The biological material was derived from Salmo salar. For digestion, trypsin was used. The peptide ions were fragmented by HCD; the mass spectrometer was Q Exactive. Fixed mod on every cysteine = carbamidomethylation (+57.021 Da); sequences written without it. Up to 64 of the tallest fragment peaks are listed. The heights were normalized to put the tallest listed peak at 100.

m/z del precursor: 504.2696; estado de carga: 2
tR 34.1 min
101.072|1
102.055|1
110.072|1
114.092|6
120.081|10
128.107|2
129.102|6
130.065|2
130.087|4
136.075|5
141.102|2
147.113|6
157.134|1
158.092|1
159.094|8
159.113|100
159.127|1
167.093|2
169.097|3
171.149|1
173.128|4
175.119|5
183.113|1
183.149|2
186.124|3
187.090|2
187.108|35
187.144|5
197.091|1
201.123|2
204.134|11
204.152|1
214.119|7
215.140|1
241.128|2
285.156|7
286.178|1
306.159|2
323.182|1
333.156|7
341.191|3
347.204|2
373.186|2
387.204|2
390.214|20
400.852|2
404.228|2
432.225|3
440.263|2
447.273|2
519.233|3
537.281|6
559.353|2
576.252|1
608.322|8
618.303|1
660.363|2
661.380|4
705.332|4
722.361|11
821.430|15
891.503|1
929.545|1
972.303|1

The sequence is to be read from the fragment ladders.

Precursor m/z 504.2696 at 2+ works out to 1006.525 Da neutral mass.

We read the y series from the C-terminus, starting from water plus a proton (19.018):
y1 147.113: +128.095 = K
y2 204.134: +57.021 = G
y3 390.214: +186.080 = W
y4 537.281: +147.067 = F
y5 608.322: +71.041 = A
y6 722.361: +114.039 = N
y7 821.430: +99.069 = V
The whole peptide (MH+) lies 186.10 above the last y ion, matching possibly S + V (order not shown)

Series: b; read from: N-terminus; start: a proton (1.007):
b2 187.108: +186.101 = possibly S + V (order not shown)
b3 286.178: +99.070 = V

Partial sequence: {186.101}VNAFWGK.

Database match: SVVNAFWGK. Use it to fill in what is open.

186.101: SV, 186.100 by calculation
Calculated mass 1006.524 Da; observed 1006.525 Da.

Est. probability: 0.99
Peak identities: 159.113 (a2), 187.108 (b2), 390.214 (y3), 821.430 (y7), 204.134 (y2), 722.361 (y6), 120.081 (Imm-F), 159.094 (Imm-W), 608.322 (y5), 285.156 (int. VNA), 333.156 (int. NAF), 214.119 (int. VN), 537.281 (y4), 129.102 (y1-H2O), 147.113 (y1), 705.332 (y6-NH3), 130.087 (y1-NH3), 519.233 (int. NAFW), 186.124 (y2-H2O), 432.225 (int. VNAF), 169.097 (b2-H2O), 373.186 (y3-NH3), 286.178 (b3)